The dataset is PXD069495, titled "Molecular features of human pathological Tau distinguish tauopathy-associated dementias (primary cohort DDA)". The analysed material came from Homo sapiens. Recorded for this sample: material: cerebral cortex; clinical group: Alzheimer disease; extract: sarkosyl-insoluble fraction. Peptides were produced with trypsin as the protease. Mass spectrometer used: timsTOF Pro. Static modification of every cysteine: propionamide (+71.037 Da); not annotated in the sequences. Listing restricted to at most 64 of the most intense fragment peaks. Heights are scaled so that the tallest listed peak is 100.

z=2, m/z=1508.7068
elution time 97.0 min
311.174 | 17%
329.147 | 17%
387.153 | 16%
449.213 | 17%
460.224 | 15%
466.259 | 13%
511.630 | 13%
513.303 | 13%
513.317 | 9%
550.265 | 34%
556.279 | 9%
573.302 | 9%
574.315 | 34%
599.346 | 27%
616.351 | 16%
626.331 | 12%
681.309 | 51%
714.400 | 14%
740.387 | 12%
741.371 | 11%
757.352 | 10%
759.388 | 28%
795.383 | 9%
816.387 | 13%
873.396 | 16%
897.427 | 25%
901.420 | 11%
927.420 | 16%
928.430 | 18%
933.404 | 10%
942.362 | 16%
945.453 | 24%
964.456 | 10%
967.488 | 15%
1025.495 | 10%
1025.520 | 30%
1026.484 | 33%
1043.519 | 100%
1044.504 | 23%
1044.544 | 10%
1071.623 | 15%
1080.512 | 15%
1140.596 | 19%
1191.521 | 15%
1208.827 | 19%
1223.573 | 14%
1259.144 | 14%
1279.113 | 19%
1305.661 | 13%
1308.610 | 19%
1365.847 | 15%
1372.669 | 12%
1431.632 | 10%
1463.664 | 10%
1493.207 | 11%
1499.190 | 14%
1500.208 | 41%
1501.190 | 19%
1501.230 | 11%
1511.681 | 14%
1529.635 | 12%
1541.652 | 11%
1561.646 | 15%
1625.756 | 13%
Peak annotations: 449.213: y(3), 550.265: y(4), 681.309: y(5), 1279.113: y(23)(2+), 460.224: b(4), 573.302: b(5), 1043.519: b(10), 1541.652: y(13)-H2O, 901.420: y(15)-H2O(2+), 556.279: b(5)-NH3, 626.331: b(6)-H2O, 740.387: b(7)-H2O, 741.371: b(7)-NH3, 927.420: b(9)-NH3, 1025.520: b(10)-H2O, 1026.484: b(10)-NH3, 1500.208: precursor-NH3(2+), 928.430: b(9)-NH3 M+1
Possible sequences:
#1 MNTLLANGEVPGLFEGDEYATLMTQCK (0.60)
#2 none of these (0.40)
Observed mass: 3015.399 Da